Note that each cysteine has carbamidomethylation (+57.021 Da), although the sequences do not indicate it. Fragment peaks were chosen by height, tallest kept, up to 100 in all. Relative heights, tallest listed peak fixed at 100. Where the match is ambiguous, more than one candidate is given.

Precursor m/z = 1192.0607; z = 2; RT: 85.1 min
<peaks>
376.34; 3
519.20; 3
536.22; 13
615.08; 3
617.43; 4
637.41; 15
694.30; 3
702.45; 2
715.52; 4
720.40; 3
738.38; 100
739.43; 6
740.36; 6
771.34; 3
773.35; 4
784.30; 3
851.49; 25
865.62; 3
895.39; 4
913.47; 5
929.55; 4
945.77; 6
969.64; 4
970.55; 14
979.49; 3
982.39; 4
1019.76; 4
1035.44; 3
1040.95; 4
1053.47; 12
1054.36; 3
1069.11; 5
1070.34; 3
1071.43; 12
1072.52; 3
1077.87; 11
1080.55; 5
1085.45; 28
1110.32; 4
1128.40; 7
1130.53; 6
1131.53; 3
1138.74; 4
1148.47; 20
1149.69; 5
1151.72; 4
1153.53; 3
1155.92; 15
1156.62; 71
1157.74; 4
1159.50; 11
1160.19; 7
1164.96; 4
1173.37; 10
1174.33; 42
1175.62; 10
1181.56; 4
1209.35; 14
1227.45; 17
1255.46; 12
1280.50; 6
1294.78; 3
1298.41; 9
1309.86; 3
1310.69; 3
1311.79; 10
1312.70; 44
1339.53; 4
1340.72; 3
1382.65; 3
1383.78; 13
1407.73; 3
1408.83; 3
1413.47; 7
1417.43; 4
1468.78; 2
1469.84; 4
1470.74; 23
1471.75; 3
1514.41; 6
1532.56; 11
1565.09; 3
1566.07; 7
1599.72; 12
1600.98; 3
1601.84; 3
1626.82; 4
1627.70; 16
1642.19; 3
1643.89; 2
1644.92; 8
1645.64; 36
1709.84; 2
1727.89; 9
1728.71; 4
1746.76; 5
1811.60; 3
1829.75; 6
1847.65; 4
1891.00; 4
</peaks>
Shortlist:
  VETYYQESAGVADLITTCSGGR(+6) [near certain]
Modified residues: a heavy SILAC label on R22
Calculated mass: 2382.1105 Da
Precursor mass error: -1.5 ppm
Intensity explained: 40%
Backbone bonds with an ion: 11 of 21
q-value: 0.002
Taxon: Saccharomyces cerevisiae
Residues the ladder does not order: V1-E2, T3-Y4, L14-R22
Peak assignments:
970.55: y9
1085.45: y10
1156.62: y11
1255.46: y12
1312.70: y13
1383.78: y14
1470.74: y15
1599.72: y16
1727.89: y17
1891.00: y18
1077.87: y20 2+
784.30: b6
913.47: b7
1071.43: b9
1128.40: b10
1227.45: b11
1298.41: b12
1413.47: b13
1294.78: y13-H2O
1709.84: y17-H2O
895.39: b7-H2O
982.39: b8-H2O
1053.47: b9-H2O
1110.32: b10-H2O
1209.35: b11-H2O
1280.50: b12-H2O
1072.52: b9 isotope
1157.74: y11 isotope
1471.75: y15 isotope
1728.71: y17 isotope

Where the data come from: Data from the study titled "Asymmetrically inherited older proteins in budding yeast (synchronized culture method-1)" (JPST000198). The sample was sourced from Saccharomyces cerevisiae. Sample details: material: daughter cells; treatment: alpha-factor synchronization; time: one cell cycle after G1 release; fraction: fraction 2. Protease: trypsin. MS/MS acquired on LTQ Orbitrap. Fragment tolerance: 0.5 m/z.